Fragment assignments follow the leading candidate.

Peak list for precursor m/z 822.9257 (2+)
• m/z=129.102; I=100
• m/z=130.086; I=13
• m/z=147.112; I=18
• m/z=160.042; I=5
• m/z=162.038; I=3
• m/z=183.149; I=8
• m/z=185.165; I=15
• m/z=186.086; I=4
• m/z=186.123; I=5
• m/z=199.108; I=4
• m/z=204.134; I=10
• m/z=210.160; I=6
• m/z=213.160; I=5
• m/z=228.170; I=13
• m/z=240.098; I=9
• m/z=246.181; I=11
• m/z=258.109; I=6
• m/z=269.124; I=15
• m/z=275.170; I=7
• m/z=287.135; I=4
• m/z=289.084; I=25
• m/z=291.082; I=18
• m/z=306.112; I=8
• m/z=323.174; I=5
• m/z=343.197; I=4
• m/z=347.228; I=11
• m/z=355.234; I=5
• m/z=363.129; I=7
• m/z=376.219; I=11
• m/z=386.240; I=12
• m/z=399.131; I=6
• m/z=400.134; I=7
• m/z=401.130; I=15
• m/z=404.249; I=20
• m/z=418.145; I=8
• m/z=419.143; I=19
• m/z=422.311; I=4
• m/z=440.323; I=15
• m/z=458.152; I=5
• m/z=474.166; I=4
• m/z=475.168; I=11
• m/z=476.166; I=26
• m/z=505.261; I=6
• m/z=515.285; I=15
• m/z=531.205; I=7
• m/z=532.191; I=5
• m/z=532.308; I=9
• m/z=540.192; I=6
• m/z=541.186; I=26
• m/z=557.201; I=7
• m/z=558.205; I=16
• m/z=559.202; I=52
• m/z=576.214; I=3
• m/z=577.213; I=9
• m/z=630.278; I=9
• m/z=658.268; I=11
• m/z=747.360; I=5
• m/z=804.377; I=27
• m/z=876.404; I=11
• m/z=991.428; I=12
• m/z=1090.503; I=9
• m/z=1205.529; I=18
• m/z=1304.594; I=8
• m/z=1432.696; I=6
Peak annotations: 147.112 = y1 +K, 204.134 = y2 +G, 275.170 = y3 +A, 376.219 = y4 +T, 505.261 = y5 +E, 747.360 = y7 +NQ, 876.404 = y8 +E, 991.428 = y9 +D, 1090.503 = y10 +V, 1205.529 = y11 +D, 1304.594 = y12 +V, 1432.696 = y13 +K, 213.160 = b2 +IV, 440.323 = b4 +KV, 129.102 = y1-18, 130.086 = y1-17, 186.123 = y2-18, 422.311 = b4-18, 185.165 = a2, 343.197 = KVD internal
Best hit: IVKVDVDENQETAGK [99%]
PTMs: none
Theoretical neutral mass: 1643.8366 Da
Mass error: +0.1 ppm
Intensity explained: 36%
Bond coverage: 12 of 14
Protein match: Thioredoxin (trxA, A0A0B6AGM2)
Position in protein: 52-66
Species: Priestia megaterium
Observed mass: 1643.837 Da
Residues the ladder does not order: I1-V2, N9-Q10

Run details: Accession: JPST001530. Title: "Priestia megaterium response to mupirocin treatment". organism=Priestia megaterium NBRC 15308 = ATCC 14581. The sample: strain: NBRC 15308 (ATCC 14581). Digestion enzyme: trypsin. Mass spectrometer used: Q Exactive.